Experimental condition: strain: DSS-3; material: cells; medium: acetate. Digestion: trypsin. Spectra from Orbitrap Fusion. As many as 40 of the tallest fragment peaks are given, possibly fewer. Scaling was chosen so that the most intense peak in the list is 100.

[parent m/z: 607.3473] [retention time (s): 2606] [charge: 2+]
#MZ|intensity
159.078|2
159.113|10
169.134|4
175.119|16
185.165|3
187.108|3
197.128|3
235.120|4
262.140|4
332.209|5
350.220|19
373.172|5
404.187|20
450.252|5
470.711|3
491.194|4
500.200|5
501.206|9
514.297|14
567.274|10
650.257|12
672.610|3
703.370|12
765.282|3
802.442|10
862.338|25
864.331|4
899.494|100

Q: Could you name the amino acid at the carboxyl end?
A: Arginine, written R.

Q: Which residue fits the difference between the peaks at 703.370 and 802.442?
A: Subtraction gives 99.072, which matches the residue mass of valine (V) (99.068).

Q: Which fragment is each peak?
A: {"175.119": "y1+", "703.370": "y6+", "802.442": "y7+", "899.494": "y8+", "450.252": "y8++", "514.297": "y9++", "187.108": "b2+", "332.209": "b7-H2O++", "159.113": "a2+", "169.134": "int PV-CO", "197.128": "int PV"}

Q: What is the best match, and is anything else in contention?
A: SVKPVGIEQTR
Assignment confidence: 0.99